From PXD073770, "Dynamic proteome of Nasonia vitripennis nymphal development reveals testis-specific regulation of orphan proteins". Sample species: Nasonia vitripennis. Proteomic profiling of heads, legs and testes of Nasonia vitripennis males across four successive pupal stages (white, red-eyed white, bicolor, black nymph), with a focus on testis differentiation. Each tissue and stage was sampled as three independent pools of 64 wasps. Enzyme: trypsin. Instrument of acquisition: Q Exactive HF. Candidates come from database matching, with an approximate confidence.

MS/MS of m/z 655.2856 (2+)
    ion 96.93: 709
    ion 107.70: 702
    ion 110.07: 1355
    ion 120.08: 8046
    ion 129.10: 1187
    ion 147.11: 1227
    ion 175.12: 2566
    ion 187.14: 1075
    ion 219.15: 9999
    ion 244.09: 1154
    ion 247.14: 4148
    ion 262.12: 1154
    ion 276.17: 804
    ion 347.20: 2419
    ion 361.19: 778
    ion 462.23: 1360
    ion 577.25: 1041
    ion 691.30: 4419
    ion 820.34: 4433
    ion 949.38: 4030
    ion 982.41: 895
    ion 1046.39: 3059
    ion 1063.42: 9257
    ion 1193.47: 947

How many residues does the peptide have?
The peptide is 11 residues long.

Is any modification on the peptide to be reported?
Modifications to report: none.

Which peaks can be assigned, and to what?
175.12 is y1, 276.17 is y2, 347.20 is y3, 462.23 is y4, 577.25 is y5, 691.30 is y6, 820.34 is y7, 949.38 is y8, 1063.42 is y9, 247.14 is b2, 361.19 is b3, 1046.39 is y9-NH3, 1193.47 is y10-NH3, 219.15 is a2, 244.09 is int(NE), 262.12 is int(FN), 120.08 is imm(F)

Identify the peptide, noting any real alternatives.
#1 VFNEENDDATR | 99%

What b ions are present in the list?
b2 and b3.

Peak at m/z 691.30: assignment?
The ion at m/z 691.30 is y6, corresponding to the last 6 residues (NDDATR), charge 1+.

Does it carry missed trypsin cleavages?
No missed cleavages.